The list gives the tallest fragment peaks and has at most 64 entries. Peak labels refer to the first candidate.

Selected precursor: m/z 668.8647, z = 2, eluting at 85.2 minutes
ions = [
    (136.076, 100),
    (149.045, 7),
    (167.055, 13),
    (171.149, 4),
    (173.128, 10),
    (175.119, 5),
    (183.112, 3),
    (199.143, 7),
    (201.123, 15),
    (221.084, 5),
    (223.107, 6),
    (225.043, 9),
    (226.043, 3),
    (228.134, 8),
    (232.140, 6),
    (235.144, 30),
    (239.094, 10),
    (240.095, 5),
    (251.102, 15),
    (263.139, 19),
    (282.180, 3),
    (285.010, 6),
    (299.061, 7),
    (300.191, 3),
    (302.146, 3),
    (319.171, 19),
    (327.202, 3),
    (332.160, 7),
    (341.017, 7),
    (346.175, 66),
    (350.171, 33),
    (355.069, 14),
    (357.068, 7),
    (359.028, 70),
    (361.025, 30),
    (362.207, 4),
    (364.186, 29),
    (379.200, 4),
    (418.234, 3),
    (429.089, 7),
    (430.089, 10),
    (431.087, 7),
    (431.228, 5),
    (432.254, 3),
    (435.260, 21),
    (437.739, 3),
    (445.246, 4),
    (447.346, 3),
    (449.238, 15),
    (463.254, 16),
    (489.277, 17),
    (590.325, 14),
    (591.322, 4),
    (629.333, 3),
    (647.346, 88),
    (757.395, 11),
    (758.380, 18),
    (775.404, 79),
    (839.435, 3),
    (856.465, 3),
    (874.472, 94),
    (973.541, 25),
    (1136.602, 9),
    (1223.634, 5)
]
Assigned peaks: immonium Y at 136.076, int. VV-CO at 171.149, a2 at 173.128, y1 at 175.119, b2-H2O at 183.112, int. VV at 199.143, b2 at 201.123, int. SY-CO at 223.107, int. VQ at 228.134, y2 at 232.140, int. YV-CO at 235.144, int. SY at 251.102, int. YV at 263.139, y3-NH3 at 302.146, y3 at 319.171, int. VVQ at 327.202, int. SYV-H2O at 332.160, b3-H2O at 346.175, int. SYV at 350.171, int. YVV at 362.207, b3 at 364.186, y8-H2O²⁺ at 379.200, y4 at 432.254, a4 at 435.260, y9²⁺ at 437.739, b4-H2O at 445.246, int. SYVV at 449.238, b4 at 463.254, y5 at 489.277, y6 at 590.325, y7-H2O at 629.333, y7 at 647.346, y8-H2O at 757.395, y8-NH3 at 758.380, y8 at 775.404, y9-H2O at 856.465, y9 at 874.472, y10 at 973.541, y11 at 1136.602, y12 at 1223.634
Best candidate: ISYVVQGTGISGR (99%)
PTMs: none
Formula: C58H97N17O19
Calculated mass: 1335.7147 Da
Error: +0.1 ppm
Explained intensity: 77%
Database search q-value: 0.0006

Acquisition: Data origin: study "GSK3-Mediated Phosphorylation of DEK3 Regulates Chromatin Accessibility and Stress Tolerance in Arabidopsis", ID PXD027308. Derived from Arabidopsis thaliana. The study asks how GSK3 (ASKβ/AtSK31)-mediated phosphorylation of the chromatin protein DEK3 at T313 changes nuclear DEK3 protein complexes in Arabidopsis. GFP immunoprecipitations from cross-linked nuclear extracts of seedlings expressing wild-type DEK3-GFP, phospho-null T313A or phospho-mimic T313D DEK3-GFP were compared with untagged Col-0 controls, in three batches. Protein cleavage by trypsin. Mass spectrometer: Q Exactive. Fragmentation method: HCD.